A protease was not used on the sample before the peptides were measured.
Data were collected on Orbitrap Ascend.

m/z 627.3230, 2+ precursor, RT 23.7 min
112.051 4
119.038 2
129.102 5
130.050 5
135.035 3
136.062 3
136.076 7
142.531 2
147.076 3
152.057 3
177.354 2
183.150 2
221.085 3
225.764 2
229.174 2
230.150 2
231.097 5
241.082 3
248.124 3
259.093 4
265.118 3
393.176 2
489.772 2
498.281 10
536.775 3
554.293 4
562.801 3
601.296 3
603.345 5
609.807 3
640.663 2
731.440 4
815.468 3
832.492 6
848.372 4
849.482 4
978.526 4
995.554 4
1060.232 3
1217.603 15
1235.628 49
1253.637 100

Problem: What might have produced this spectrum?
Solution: EEYTKKLNTQ [99%]

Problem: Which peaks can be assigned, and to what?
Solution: 147.08 (y1), 248.12 (y2), 603.35 (y5), 731.44 (y6), 832.49 (y7), 995.55 (y8), 498.28 (y8(2+)), 562.80 (y9(2+)), 259.09 (b2), 554.29 (b9(2+)), 130.05 (y1-NH3), 815.47 (y7-NH3), 978.53 (y8-NH3), 489.77 (y8-NH3(2+)), 241.08 (b2-H2O), 231.10 (a2), 1253.64 (prec), 136.08 (imm(Y))